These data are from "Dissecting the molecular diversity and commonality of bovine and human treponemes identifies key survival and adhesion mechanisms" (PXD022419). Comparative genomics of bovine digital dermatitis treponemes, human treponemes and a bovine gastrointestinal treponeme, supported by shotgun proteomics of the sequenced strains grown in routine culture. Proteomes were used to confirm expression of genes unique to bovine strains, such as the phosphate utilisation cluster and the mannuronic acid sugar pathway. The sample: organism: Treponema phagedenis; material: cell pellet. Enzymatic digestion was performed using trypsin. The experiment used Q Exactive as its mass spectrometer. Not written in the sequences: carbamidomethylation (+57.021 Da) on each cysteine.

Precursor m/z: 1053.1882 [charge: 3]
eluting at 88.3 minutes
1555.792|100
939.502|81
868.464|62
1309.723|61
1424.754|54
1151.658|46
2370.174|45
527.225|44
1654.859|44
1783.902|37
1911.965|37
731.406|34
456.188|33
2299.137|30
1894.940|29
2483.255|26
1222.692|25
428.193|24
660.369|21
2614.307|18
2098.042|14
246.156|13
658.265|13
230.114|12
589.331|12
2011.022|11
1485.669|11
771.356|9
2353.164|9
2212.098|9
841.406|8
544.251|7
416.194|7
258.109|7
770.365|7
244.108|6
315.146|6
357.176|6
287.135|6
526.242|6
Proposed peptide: QTGWAMLASNSVQEVMDSAVIAHAATLEAR (prob. 0.99)
Calculated mass: 3156.5332 Da
Precursor error: +3.0 ppm
Bonds covered: 22 of 29
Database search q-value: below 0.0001
Measured neutral mass: 3156.543 Da
What each peak is: y15 at 1555.792; y9 at 939.502; y8 at 868.464; y13 at 1309.723; y14 at 1424.754; y11 at 1151.658; y23 at 2370.174; b5-NH3 at 527.225; y16 at 1654.859; y17 at 1783.902; y18 at 1911.965; y7 at 731.406; b4-NH3 at 456.188; y22 at 2299.137; y18-NH3 at 1894.940; y24 at 2483.255; y12 at 1222.692; y6 at 660.369; y25 at 2614.307; y2 at 246.156; b6-NH3 at 658.265; b2 at 230.114; y5 at 589.331; y19 at 2011.022; b14-H2O at 1485.669; b7-NH3 at 771.356; y23-NH3 at 2353.164; y21 at 2212.098; b8-H2O at 841.406; b5 at 544.251; internal-TGWA at 416.194; internal-QE at 258.109; b7-H2O at 770.365; internal-GW at 244.108; internal-GWA at 315.146; internal-VQE at 357.176; b3 at 287.135; b5-H2O at 526.242